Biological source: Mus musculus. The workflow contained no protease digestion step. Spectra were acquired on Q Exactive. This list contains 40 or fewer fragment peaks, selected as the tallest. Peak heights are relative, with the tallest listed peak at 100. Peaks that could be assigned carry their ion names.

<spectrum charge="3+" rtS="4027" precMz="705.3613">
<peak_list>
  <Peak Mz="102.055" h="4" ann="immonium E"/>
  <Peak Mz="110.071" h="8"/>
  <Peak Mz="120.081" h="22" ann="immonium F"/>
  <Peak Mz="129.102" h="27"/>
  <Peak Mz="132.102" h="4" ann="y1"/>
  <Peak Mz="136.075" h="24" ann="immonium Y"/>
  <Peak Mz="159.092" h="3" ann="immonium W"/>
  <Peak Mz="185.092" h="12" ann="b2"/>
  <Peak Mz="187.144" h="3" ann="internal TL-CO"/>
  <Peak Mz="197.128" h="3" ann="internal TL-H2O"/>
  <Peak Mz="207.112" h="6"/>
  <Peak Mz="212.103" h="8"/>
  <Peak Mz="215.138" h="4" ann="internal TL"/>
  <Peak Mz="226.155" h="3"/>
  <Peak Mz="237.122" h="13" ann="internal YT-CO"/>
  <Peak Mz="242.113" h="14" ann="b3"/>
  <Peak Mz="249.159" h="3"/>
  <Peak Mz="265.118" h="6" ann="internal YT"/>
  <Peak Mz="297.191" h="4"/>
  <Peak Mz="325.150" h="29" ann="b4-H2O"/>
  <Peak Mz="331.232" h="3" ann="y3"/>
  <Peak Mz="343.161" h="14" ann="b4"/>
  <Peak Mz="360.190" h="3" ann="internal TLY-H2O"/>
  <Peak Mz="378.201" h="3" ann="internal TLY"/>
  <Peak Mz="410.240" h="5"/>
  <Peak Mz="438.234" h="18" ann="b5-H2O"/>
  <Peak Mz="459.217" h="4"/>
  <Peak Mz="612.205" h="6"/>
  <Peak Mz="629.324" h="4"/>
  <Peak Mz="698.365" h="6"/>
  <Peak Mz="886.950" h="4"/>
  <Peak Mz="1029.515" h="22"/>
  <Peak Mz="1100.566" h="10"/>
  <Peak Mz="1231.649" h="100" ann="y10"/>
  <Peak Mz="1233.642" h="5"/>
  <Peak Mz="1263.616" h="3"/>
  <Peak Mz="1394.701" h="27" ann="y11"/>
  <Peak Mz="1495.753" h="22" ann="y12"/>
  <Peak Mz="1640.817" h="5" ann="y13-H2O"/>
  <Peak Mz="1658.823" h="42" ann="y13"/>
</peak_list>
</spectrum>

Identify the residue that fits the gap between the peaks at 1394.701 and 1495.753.
The gap equals 101.052 and corresponds to threonine (T), which has a residue mass of 101.048.

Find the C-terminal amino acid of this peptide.
Leucine or isoleucine, written L/I.

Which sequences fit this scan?
(+42.01)-AAGTLYTYPENWRAFKAL (99%)

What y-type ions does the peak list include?
y1, y3, y10, y11, y12 and y13.